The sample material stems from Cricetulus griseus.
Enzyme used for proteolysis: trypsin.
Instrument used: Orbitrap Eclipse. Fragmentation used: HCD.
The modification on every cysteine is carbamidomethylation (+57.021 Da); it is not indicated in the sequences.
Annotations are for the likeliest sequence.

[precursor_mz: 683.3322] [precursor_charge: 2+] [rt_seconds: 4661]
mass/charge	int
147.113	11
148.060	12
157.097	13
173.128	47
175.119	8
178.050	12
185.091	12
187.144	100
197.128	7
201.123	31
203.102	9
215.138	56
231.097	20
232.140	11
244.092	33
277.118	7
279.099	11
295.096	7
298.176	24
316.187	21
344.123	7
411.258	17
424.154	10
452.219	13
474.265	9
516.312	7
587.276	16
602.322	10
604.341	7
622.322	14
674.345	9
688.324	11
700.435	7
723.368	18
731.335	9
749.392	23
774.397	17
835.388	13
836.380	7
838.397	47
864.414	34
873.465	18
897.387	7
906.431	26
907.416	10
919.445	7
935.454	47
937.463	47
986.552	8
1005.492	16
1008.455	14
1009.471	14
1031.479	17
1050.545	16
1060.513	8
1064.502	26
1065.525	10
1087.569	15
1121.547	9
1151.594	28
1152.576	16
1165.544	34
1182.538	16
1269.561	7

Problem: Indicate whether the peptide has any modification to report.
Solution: None to report.

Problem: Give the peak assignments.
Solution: 175.119 [y1], 232.140 [y2], 474.265 [y4], 602.322 [y5], 749.392 [y6], 864.414 [y7], 935.454 [y8], 1064.502 [y9], 1165.544 [y10], 201.123 [b2], 173.128 [a2]

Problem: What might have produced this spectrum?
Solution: SLTEADFQELGR
Confidence: 0.99

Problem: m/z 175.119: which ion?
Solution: Assignment for m/z 175.119: y1, i.e. the last residue (R), charge 1+.

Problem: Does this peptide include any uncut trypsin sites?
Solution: No, none.

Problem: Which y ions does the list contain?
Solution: y1, y2, y4, y5, y6, y7, y8, y9 and y10.